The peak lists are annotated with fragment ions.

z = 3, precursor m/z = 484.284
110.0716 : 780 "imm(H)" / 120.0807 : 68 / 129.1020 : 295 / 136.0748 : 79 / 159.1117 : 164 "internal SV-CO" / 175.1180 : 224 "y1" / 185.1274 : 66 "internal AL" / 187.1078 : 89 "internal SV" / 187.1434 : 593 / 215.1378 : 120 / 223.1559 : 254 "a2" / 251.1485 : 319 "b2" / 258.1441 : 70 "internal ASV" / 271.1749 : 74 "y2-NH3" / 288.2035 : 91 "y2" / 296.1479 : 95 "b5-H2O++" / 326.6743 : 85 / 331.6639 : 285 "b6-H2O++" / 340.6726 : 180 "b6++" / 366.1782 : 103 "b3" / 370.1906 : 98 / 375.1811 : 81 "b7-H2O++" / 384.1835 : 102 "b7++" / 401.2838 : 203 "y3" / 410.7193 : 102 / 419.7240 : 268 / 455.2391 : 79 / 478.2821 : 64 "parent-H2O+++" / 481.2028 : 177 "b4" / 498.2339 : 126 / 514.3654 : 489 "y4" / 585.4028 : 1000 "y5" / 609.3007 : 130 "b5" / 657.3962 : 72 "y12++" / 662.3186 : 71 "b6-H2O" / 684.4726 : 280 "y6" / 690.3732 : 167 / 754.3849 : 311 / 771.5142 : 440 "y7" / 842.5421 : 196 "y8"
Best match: HLDDKASVALLLR
Assignment confidence: 0.99
Mods: none; Elemental formula: C64H111N19O19; Share of listed intensity explained: 72%; Bond coverage: 12 of 12; Protein: Putative aminopeptidase YhfE (yhfE, O07603); Protein positions: 183-195; Protein's organism: Bacillus subtilis; Precursor neutral mass: 1449.830 Da

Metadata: The origin of the sample is Bacillus subtilis. Cell pellets lysed in urea/CTAB buffer, proteins embedded in photopolymerised polyacrylamide plugs, reduced, alkylated, in-gel trypsin digestion; nanoLC C18 (nanoACQUITY) coupled to Q Exactive Plus, positive mode, top-10 data-dependent HCD. Experimental condition: strain: NCIB3610. Proteolytic enzyme: trypsin.